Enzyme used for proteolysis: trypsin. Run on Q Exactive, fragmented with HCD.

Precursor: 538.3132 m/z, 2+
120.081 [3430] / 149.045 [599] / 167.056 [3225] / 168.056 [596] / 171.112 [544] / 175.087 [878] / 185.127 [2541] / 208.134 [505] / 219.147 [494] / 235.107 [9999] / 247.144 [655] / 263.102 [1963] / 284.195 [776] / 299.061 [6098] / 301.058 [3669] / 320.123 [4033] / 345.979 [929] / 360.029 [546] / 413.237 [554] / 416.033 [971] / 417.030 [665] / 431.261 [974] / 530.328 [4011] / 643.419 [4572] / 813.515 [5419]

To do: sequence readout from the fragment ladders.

For the precursor at m/z 538.3132 in charge state 2+, the neutral mass is 1074.612 Da.

y ladder (C-terminus first), start = water + proton (19.018):
y1 185.127: +166.109 = R(+10.01)
y2 284.195: +99.068 = V
y3 431.261: +147.066 = F
y4 530.328: +99.067 = V
y5 643.419: +113.091 = L/I
y7 813.515: +170.096 = possibly A + V, or G + L/I (order not shown)
Gap from the last y ion to MH+: 262.10 = possibly D + F (order not shown)

For the b series, read from the N-terminus and start from a proton (1.007):
b2 263.102: +262.095 = possibly D + F, or M + M (order not shown)
b3 320.123: +57.021 = G

From b 320.123, y 643.419 and the neutral mass: 113.08 = L/I

What the steps support is (262.095 Da)GLLVFVR(+10.01); they leave the rest open. Leu and Ile weigh the same, so both are written L.

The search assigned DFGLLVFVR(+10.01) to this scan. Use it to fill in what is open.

The gap of 262.095 is DF, calculated 262.095.
Its calculated mass is 1074.610 Da, and the precursor gives 1074.612.

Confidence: 0.99
Peaks accounted for: 120.081 = imm F, 171.112 = int GL, 185.127 = y1, 219.147 = int VF-CO, 235.107 = a2, 247.144 = int VF, 263.102 = b2, 284.195 = y2, 320.123 = b3, 431.261 = y3, 530.328 = y4, 643.419 = y5, 813.515 = y7